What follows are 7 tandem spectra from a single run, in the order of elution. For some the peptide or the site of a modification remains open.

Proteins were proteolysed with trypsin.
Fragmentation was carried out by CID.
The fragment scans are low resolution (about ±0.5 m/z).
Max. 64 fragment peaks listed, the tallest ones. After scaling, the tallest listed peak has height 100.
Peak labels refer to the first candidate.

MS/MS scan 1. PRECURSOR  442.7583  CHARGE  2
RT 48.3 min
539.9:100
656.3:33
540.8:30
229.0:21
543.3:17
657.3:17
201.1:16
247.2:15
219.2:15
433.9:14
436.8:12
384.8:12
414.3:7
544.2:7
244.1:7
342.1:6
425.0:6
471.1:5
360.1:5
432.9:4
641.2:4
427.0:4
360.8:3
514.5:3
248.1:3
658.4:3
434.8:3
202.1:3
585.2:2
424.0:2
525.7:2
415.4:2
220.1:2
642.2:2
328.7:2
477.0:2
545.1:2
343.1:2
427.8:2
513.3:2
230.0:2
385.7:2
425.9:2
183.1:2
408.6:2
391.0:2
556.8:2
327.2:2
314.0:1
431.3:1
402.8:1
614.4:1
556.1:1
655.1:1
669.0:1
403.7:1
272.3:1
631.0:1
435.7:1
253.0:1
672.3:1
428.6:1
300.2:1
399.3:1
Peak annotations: 201.1 [a2]; 229.0 [b2]; 244.1 [y2]; 328.7 [y6++]; 342.1 [b3]; 414.3 [y4]; 415.4 [y4 isotope]; 433.9 [p-H2O++]; 471.1 [b4]; 543.3 [y5]; 544.2 [y5 isotope]; 641.2 [b6]; 642.2 [b6 isotope]; 656.3 [y6]; 657.3 [y6 isotope]
Top hit: DLIEGLPK
Conf.: moderate, 65%
Could also be: something else - very low, 35%
Precursor neutral mass: 883.502 Da

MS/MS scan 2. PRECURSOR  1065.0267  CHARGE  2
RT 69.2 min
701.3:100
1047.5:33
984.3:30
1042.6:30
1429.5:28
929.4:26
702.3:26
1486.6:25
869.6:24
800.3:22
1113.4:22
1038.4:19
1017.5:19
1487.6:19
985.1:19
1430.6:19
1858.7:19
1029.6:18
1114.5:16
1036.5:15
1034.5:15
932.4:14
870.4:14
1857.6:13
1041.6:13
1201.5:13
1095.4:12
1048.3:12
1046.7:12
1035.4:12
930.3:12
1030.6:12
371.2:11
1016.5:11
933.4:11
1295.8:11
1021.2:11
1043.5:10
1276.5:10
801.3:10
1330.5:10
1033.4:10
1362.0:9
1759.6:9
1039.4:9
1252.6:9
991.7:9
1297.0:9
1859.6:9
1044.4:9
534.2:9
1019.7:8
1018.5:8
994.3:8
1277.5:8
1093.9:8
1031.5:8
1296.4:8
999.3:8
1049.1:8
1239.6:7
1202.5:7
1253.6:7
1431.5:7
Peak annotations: 371.2 [y3]; 534.2 [y4]; 932.4 [y8]; 933.4 [y8 isotope]; 1016.5 [b10-H2O]; 1017.5 [b10-NH3]; 1018.5 [b10-NH3 isotope]; 1034.5 [b10]; 1035.4 [b10 isotope]; 1095.4 [y9]
Top hit: DQISLSFGDAYGNQVYVPR
Conf.: low, 60%
Could also be: something else - low, 40%
Precursor neutral mass: 2128.039 Da

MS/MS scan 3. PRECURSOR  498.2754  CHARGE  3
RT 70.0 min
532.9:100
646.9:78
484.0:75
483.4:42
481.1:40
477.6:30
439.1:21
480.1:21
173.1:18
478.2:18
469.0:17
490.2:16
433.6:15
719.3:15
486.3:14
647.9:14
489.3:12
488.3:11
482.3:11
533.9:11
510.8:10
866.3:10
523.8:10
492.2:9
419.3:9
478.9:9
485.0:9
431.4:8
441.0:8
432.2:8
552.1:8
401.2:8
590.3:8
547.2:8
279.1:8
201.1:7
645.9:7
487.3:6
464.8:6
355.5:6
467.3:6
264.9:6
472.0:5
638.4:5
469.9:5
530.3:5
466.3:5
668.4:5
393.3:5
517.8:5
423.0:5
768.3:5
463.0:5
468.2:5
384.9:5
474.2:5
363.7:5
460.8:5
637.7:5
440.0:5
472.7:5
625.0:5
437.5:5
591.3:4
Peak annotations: no assignments
Top hit: unassigned
Precursor neutral mass: 1491.804 Da

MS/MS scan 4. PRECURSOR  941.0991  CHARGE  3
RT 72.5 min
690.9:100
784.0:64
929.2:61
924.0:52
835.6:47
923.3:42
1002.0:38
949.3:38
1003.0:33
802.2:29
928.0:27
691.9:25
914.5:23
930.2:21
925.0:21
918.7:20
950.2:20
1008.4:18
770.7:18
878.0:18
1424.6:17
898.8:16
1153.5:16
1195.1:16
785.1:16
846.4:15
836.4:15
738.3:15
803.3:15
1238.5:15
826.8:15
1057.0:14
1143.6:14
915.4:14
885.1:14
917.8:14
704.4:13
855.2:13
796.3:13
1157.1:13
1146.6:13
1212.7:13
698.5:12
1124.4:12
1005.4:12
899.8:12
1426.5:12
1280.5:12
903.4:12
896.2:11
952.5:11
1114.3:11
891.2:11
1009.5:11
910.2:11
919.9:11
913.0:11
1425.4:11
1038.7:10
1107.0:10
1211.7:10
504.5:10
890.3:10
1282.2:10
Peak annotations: no assignments
Top hit: none found
Precursor neutral mass: 2820.275 Da

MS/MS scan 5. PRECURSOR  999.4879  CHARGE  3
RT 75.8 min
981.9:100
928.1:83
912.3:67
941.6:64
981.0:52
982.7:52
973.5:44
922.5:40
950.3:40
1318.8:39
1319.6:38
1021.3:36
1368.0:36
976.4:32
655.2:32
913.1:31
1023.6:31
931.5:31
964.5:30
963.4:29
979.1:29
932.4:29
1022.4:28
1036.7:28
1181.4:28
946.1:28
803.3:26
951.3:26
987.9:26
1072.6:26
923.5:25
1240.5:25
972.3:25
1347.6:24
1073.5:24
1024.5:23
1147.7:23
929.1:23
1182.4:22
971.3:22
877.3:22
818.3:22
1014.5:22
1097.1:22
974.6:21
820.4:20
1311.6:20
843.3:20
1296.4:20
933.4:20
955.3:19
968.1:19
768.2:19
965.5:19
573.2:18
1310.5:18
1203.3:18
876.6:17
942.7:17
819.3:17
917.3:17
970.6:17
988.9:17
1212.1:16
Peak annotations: 912.3 [b19++]; 976.4 [b20++]; 1097.1 [y23++]; 1147.7 [y24++]; 1318.8 [y28++ or b29++]
Top hit: STTATAAVTSTGLPLSFTDQPTSTAGGGGGER
Conf.: low, 45%
Could also be: something else - low, 55%
Precursor neutral mass: 2995.442 Da

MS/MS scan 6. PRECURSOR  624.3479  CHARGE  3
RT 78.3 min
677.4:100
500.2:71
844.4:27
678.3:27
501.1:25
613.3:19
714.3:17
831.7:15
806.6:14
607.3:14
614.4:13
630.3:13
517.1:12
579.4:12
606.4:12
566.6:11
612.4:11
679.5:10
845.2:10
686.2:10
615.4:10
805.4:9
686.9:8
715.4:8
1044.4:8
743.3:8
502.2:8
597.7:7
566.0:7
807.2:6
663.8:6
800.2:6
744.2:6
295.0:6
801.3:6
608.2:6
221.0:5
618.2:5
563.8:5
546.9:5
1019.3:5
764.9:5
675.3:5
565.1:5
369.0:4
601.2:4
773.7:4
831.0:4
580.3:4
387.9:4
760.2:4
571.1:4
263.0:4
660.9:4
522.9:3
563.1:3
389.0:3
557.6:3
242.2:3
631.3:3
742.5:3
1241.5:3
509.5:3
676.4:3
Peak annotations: no assignments
Top hit: unassigned
Precursor neutral mass: 1870.022 Da

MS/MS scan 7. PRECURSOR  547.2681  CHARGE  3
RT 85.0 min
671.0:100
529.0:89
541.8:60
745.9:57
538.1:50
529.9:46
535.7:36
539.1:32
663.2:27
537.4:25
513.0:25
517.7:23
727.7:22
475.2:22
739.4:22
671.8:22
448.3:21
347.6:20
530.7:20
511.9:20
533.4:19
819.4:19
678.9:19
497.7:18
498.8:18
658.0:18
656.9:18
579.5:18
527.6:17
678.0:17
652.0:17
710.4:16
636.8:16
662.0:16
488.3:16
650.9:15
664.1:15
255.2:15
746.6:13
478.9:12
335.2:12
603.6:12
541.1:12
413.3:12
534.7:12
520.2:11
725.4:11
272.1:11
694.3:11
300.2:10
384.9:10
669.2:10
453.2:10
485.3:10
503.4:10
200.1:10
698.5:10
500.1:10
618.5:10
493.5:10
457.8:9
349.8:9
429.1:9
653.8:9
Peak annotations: no assignments
Top hit: no reliable match
Precursor neutral mass: 1638.782 Da